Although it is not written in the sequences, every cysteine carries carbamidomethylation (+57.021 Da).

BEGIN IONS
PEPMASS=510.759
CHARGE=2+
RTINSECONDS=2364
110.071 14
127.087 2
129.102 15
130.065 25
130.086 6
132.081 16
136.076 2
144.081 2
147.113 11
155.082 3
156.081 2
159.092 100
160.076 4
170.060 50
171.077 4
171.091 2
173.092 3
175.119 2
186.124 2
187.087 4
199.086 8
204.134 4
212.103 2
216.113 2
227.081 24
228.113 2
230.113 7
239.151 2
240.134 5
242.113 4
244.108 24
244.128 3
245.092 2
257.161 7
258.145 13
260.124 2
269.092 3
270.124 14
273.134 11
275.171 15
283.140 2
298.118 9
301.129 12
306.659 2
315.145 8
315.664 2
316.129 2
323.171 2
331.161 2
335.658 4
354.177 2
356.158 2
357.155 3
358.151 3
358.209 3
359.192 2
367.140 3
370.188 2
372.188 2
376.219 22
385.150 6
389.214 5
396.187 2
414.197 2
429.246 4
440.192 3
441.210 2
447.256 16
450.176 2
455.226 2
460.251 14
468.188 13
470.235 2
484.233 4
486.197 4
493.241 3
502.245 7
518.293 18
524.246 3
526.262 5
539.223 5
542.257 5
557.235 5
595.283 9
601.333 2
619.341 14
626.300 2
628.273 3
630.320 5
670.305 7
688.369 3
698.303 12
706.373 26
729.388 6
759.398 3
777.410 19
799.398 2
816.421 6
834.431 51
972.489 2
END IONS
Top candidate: WGASTAATQK (0.99)
Theoretical neutral mass: 1019.5036 Da; Matched intensity: 52%; Bonds covered: 9 of 9; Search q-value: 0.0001; Source protein: Apoptotic chromatin condensation inducer in the nucleus (Acin1, Q9JIX8); Protein's organism: Mus musculus; Neutral mass: 1019.503 Da
Labelled peaks: 147.113 y1, 275.171 y2, 376.219 y3, 447.256 y4, 518.293 y5, 619.341 y6, 706.373 y7, 777.410 y8, 834.431 y9, 244.108 b2, 315.145 b3, 129.102 y1-H2O, 130.086 y1-NH3, 257.161 y2-H2O, 258.145 y2-NH3, 358.209 y3-H2O, 359.192 y3-NH3, 429.246 y4-H2O, 601.333 y6-H2O, 759.398 y8-H2O, 816.421 y9-H2O, 216.113 a2, 502.245 parent-NH3²⁺, 155.082 internal TA-H2O, 173.092 internal TA, 212.103 internal TQ-H2O, 230.113 internal TQ, 242.113 internal AST-H2O, 244.128 internal TAA, 260.124 internal AST, 331.161 internal ASTA, 372.188 internal AATQ, 159.092 immonium W

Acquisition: Origin (species): Mus musculus. Nuclei isolated, lysed in urea, trypsin digested, biotinylated peptides enriched with anti-biotin antibody (BioSITe), C18 desalted; nanoLC-MS/MS on Orbitrap Fusion Lumos, 95 min gradient, HCD. Protease used: trypsin. Note that fragmentation was by HCD.